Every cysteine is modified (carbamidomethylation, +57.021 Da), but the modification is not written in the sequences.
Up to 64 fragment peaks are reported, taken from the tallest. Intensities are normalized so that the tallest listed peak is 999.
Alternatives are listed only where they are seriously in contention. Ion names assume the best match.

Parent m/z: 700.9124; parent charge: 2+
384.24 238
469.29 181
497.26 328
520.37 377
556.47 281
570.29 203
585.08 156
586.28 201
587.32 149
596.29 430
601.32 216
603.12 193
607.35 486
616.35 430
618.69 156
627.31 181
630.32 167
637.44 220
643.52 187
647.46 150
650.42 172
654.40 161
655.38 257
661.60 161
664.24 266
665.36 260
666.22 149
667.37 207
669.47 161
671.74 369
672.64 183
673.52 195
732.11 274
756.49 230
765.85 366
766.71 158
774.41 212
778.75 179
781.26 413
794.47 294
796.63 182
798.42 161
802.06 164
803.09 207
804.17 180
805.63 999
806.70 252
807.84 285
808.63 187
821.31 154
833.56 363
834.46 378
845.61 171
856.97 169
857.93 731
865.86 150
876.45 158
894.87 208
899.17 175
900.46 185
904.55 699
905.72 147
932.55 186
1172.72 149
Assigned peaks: 520.37 -> y4; 607.35 -> y5; 805.63 -> y7; 904.55 -> y8; 643.52 -> y12++; 384.24 -> b4; 497.26 -> b5; 596.29 -> b6; 794.47 -> b8; 469.29 -> a5; 806.70 -> y7 iso1; 905.72 -> y8 iso1
Likeliest peptide: [Formyl]-SPNGLVVVSIFIK (confidence 0.80) or S[Formyl]PNGLVVVSIFIK (confidence 0.05)
Measured neutral mass: 1399.810 Da

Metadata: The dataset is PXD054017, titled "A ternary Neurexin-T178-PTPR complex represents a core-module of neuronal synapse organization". Species in the dataset: Mus musculus and Rattus norvegicus. Experimental condition: material: brain membrane fraction; treatment: affinity purification with anti-NRX1-3; method: Orbitrap Elite, CID top10. For digestion, trypsin was used. The experiment used CID for fragmentation. Fragment m/z values are accurate only to about 0.5.